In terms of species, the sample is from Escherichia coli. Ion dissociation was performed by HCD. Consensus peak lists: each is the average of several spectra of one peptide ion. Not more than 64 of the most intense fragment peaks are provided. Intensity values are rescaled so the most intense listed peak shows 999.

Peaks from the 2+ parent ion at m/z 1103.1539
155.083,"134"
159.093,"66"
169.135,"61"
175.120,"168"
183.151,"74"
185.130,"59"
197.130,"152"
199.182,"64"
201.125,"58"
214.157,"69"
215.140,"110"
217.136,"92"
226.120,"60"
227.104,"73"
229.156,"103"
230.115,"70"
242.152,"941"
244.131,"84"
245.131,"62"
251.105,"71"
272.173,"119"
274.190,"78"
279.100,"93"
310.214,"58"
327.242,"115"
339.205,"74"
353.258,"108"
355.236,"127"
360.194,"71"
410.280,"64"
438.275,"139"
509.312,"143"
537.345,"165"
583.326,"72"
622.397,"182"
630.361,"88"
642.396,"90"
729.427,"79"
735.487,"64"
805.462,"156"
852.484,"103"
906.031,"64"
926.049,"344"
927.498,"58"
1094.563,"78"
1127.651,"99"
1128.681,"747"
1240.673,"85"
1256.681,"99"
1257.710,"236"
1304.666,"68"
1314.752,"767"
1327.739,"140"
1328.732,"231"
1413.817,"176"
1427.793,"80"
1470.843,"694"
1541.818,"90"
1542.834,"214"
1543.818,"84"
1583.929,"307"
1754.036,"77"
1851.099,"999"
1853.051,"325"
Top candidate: GAIIPGLLGVGEPLIYGVTLPR (confidence 0.99)
Modifications: none; Chemical formula: C104H173N25O27; Monoisotopic mass: 2204.2933 Da; Bonds covered: 13 of 21; Protein match: PTS system N-acetylmuramic acid-specific EIIBC component (murP, P77272); Position in protein: 369-390; Protein's organism: Escherichia coli
Peaks accounted for:
155.083,"134" int PG
159.093,"66" n/a
169.135,"61" n/a
175.120,"168" y1
183.151,"74" n/a
185.130,"59" int AI
197.130,"152" int TL-H2O
199.182,"64" n/a
201.125,"58" int VT
214.157,"69" a3
215.140,"110" int TL
217.136,"92" n/a
226.120,"60" n/a
227.104,"73" int EP
229.156,"103" n/a
230.115,"70" n/a
242.152,"941" b3
244.131,"84" n/a
245.131,"62" n/a
251.105,"71" n/a
272.173,"119" y2
274.190,"78" n/a
279.100,"93" n/a
310.214,"58" n/a
327.242,"115" a4
339.205,"74" n/a
353.258,"108" n/a
355.236,"127" b4
360.194,"71" n/a
410.280,"64" n/a
438.275,"139" int PGLLG
509.312,"143" b6
537.345,"165" int PGLLGV
583.326,"72" n/a
622.397,"182" b7
630.361,"88" n/a
642.396,"90" y6
729.427,"79" n/a
735.487,"64" b8
805.462,"156" y7
852.484,"103" n/a
906.031,"64" n/a
926.049,"344" y18 2+
927.498,"58" n/a
1094.563,"78" n/a
1127.651,"99" n/a
1128.681,"747" y10
1240.673,"85" n/a
1256.681,"99" n/a
1257.710,"236" n/a
1304.666,"68" n/a
1314.752,"767" y12
1327.739,"140" n/a
1328.732,"231" n/a
1413.817,"176" y13
1427.793,"80" n/a
1470.843,"694" y14
1541.818,"90" n/a
1542.834,"214" n/a
1543.818,"84" n/a
1583.929,"307" y15
1754.036,"77" y17
1851.099,"999" y18
1853.051,"325" n/a